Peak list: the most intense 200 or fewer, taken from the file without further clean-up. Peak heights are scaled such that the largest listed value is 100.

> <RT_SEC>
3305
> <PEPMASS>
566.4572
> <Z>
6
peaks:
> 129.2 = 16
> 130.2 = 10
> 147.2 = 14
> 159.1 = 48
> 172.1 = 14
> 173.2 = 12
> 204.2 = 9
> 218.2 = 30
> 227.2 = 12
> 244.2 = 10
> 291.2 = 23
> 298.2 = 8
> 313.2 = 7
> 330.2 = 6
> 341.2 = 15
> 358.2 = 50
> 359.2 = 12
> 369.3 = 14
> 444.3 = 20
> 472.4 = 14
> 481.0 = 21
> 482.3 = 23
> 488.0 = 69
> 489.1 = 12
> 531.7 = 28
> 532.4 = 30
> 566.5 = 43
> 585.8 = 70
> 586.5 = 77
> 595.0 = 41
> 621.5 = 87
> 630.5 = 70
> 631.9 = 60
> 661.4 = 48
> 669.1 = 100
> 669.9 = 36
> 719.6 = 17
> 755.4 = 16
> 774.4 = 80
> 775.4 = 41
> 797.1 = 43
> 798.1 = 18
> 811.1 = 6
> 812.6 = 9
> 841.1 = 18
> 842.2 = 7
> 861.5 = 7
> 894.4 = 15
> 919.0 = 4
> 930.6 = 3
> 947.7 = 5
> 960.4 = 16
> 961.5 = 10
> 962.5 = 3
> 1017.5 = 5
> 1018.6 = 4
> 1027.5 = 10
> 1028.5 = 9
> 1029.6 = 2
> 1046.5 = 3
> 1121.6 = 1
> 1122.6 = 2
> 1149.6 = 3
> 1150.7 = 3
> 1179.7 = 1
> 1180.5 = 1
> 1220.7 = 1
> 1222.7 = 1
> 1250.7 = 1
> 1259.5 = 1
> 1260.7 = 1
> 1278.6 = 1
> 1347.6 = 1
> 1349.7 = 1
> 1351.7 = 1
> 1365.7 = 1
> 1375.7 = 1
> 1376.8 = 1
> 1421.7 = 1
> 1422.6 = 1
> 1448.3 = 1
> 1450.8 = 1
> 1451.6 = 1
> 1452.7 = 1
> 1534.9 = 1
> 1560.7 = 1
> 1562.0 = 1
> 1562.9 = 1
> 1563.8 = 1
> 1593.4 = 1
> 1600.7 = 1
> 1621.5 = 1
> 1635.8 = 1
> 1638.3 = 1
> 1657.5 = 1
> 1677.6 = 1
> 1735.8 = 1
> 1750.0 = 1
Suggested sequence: LRSFSMHDLTAIQGDEPVGHRPYQTLPEAK, probability 90%
Molecular formula: C149H233N43O46S
Calculated mass: 3392.6936 Da
Matched intensity: 21%
Backbone bonds with an ion: 11 of 29
Protein match: Receptor expression-enhancing protein 3 (Reep3, Q99KK1)
Taxon: Mus musculus
Observed mass: 3392.700 Da
Identified fragments: y1-H2O at 129.2, y1 at 147.2, y2 at 218.2, y4 at 444.3, b8^2 at 488.0, b10^2 at 595.0, b11^2 at 630.5, y14^2 at 797.1, y15^2 at 861.5, y16^2 at 919.0, y17^2 at 947.7, y9 at 1046.5

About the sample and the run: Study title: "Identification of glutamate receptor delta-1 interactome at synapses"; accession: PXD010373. Biological source: Mus musculus. Conditions of this sample: strain: Swiss; material: brain synaptic membrane fraction; time: postnatal day 15; extract: immunoprecipitation, on-bead tryptic digest. The protease here was trypsin. Measured on Orbitrap Fusion Lumos (HCD). MS2 resolution: low (0.5 m/z tolerance).